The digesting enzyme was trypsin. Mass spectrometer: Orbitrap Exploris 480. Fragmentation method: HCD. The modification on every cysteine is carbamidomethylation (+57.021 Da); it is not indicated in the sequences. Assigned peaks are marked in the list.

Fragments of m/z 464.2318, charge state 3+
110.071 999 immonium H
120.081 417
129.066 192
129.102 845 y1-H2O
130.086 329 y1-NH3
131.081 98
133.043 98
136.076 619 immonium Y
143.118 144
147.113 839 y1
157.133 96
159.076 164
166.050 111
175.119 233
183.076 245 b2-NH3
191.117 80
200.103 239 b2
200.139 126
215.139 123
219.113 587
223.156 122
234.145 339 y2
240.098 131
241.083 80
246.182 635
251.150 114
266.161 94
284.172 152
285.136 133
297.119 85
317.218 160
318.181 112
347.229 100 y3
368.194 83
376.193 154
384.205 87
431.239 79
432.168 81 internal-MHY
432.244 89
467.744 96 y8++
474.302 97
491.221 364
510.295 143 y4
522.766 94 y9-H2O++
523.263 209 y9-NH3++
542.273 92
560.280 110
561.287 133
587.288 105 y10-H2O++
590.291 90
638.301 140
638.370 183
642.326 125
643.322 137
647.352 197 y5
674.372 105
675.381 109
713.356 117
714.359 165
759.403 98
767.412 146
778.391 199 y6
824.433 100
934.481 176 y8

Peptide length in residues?
12 residues long.

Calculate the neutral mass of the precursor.
1389.674 Da, where the mass equals 3 times (m/z − 1.00728).

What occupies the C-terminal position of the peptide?
That is lysine (K).

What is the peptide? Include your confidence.
AQEQGVMHYISK, high, 99%

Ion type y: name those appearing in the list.
y1, y2, y3, y4, y5, y6 and y8.